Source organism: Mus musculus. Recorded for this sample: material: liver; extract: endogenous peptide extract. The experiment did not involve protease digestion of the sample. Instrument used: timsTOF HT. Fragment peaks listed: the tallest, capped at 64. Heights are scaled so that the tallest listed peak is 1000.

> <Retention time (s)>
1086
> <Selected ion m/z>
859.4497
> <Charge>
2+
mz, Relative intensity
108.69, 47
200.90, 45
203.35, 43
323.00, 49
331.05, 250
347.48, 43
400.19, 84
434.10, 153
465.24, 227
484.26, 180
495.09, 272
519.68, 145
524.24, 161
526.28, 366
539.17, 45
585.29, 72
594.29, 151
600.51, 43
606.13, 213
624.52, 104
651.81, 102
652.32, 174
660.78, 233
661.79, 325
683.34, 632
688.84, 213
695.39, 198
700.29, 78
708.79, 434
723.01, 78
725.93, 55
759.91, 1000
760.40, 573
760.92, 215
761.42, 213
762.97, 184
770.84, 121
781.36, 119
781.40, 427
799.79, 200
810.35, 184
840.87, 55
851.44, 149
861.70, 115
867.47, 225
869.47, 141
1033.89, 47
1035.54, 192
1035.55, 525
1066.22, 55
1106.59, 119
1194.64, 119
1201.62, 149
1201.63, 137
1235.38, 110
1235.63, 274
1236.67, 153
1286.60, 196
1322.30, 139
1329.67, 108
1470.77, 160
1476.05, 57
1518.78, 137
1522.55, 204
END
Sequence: AQPSVEAPAPPRPTATQ, 0.90
Modifications: none; Formula: C74H120N22O25; Calculated monoisotopic mass: 1716.8795 Da; Explained intensity: 31%; Backbone bonds with an ion: 7 of 16; Species: Mus musculus; Observed mass: 1716.885 Da
Labelled peaks: b5-H2O = 465.24, b6-H2O = 594.29, b7 = 683.34, y15 2+ = 759.91, b9 = 851.44, y8 = 867.47, y10 = 1035.55, y11 = 1106.59, b12 = 1201.63, y12 = 1235.63, b15 = 1470.77, y15 = 1518.78